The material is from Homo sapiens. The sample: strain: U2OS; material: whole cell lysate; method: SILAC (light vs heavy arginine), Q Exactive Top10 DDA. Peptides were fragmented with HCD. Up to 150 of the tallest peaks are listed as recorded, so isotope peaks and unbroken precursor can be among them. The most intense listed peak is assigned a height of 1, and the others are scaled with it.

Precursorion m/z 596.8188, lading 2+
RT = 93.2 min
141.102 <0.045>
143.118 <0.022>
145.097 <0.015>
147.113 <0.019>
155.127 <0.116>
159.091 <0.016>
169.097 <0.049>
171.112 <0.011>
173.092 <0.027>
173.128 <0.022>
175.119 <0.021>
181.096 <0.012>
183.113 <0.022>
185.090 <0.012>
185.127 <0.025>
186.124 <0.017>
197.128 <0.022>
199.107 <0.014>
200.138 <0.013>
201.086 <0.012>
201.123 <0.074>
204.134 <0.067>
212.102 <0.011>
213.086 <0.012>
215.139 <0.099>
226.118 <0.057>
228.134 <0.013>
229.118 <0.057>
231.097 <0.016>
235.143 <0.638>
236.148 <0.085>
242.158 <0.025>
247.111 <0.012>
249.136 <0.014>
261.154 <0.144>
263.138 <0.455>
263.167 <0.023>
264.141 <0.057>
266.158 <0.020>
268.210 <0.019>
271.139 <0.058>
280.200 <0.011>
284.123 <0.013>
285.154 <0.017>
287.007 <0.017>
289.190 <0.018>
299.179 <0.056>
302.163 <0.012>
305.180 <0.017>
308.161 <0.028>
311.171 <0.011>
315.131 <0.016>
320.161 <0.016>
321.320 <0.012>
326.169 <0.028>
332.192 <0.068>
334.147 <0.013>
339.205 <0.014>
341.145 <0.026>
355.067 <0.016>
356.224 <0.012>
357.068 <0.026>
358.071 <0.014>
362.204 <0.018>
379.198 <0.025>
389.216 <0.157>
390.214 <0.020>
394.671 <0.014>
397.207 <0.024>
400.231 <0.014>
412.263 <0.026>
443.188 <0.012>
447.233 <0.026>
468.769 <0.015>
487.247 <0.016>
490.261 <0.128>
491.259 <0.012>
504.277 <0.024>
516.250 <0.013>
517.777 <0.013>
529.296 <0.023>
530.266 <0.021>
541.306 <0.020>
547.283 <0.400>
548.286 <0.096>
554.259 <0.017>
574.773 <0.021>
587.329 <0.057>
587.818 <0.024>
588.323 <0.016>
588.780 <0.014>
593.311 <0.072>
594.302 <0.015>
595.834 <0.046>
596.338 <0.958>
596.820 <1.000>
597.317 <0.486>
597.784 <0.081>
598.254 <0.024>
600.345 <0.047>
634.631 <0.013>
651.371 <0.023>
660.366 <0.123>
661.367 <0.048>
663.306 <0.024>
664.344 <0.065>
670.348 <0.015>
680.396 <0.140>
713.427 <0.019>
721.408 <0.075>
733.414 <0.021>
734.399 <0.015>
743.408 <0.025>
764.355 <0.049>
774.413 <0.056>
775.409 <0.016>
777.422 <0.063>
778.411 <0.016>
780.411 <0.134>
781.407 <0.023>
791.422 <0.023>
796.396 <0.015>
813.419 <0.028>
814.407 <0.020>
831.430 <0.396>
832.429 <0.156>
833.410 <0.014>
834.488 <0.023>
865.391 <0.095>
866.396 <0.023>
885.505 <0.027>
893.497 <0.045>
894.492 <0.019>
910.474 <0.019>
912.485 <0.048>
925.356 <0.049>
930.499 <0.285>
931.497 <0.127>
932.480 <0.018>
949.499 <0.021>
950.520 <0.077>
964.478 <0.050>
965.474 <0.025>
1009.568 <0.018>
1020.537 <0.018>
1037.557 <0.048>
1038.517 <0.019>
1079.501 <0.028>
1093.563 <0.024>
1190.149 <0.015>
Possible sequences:
#1 VYVGNLGTGAGKG, confident, 99%
Modified residues: none; Chemical formula: C52H85N15O17; Theoretical neutral mass: 1191.6248 Da; Share of listed intensity explained: 56%; Backbone bonds with an ion: 11 of 12; Protein: Serine/arginine-rich splicing factor 7 (SRSF7, Q16629); Protein's organism: Homo sapiens
Ions assigned: 596.820 -> prec 2+, 235.143 -> a2, 597.317 -> prec 2+ isotope, 263.138 -> b2, 547.283 -> y7, 831.430 -> y10, 930.499 -> y11, 389.216 -> y5, 832.429 -> y10 isotope, 261.154 -> y3, 490.261 -> y6, 931.497 -> y11 isotope, 660.366 -> y8, 548.286 -> y7 isotope, 236.148 -> a2 isotope, 332.192 -> y4, 204.134 -> y2, 271.139 -> internal VGN, 264.141 -> b2 isotope, 774.413 -> y9, 912.485 -> y11-H2O, 661.367 -> y8 isotope, 813.419 -> y10-H2O, 379.198 -> y9-NH3 2+, 587.818 -> prec-H2O 2+, 1093.563 -> y12, 143.118 -> internal LG-CO, 814.407 -> y10-NH3, 362.204 -> b3, 932.480 -> b10, 186.124 -> y2-H2O, 285.154 -> internal GNL, 775.409 -> y9 isotope, 588.323 -> prec-H2O 2+ isotope, 320.161 -> internal YVG, 228.134 -> internal NL, 516.250 -> b5-NH3, 200.138 -> internal NL-CO, 171.112 -> internal LG